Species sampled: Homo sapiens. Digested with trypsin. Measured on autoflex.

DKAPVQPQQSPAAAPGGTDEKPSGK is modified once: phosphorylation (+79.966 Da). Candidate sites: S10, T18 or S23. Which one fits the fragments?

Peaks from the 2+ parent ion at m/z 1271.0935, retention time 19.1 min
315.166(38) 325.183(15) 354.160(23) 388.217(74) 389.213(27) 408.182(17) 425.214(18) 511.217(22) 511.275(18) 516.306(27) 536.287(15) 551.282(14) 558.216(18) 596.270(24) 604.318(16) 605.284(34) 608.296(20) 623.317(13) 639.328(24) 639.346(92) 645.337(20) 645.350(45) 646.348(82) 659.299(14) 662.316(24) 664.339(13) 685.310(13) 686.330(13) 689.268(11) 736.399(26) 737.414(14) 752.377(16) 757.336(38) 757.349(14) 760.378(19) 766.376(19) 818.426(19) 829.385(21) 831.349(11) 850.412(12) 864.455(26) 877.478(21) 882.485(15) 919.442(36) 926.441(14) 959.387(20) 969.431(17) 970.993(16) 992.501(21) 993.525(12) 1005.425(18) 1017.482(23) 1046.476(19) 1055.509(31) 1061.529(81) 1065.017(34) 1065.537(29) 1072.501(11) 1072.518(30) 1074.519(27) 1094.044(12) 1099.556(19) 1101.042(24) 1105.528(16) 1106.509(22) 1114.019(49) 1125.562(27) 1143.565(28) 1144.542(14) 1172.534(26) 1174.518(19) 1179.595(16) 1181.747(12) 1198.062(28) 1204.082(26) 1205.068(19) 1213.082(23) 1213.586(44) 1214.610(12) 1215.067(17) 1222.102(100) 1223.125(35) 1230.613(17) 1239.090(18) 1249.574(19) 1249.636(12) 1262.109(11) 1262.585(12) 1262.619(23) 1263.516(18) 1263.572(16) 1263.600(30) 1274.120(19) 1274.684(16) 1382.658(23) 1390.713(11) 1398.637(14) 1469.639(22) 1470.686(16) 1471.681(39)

Localization to S10 is in line with y11 at 1072.518, y12 at 1143.565 and b13 at 1398.637; localization to T18 is not. The site that agrees with y4 at 388.217, y6 at 645.350 and y11 at 1072.518 is S10 and not S23. Localized to S10: DKAPVQPQQS(ph)PAAAPGGTDEKPSGK.

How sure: confident
Annotated peaks:
315.166 → b3
388.217 → y4
516.306 → y5
639.346 → b6
645.350 → y6
689.268 → internal PQQS(ph)PA
736.399 → b7
760.378 → y7
864.455 → b8
992.501 → b9
1055.509 → y11-NH3
1061.529 → b10-H3PO4
1065.017 → y22-H3PO4^2
1072.518 → y11
1105.528 → y22-NH3^2
1114.019 → y22^2
1125.562 → y12-H2O
1143.565 → y12
1198.062 → b24^2
1205.068 → y24-NH3^2
1213.586 → y24^2
1214.610 → y13
1222.102 → prec-H3PO4^2
1262.109 → prec-H2O^2
1262.585 → prec-NH3^2
1262.619 → prec-H2O^2 13C
1398.637 → b13